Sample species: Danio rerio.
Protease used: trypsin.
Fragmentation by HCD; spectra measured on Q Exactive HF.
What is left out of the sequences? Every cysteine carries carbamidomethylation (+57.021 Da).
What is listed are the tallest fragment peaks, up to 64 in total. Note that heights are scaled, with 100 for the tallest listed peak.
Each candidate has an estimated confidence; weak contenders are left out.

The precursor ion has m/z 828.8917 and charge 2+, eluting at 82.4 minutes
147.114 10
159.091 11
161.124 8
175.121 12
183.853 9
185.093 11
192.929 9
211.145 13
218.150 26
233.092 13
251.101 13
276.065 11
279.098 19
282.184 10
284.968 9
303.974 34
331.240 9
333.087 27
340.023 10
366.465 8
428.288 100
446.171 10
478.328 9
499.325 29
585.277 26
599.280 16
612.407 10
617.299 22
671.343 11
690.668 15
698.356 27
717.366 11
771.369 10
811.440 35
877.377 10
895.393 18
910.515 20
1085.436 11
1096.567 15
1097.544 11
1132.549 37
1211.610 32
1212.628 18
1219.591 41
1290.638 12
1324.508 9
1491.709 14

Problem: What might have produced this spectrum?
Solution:
1. DCGIDWVILGHSER, firm, 99%

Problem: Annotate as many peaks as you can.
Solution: {"immonium W": 159.091, "y1+": 175.121, "b2+": 276.065, "b3+": 333.087, "b4+": 446.171, "y5+": 585.277, "y6+": 698.356, "y13++": 771.369, "y7+": 811.440, "y8+": 910.515, "y10+": 1211.610}

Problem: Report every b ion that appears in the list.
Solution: b2, b3 and b4.

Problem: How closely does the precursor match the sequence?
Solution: -2.3 ppm, based on a calculated m/z of 828.8936.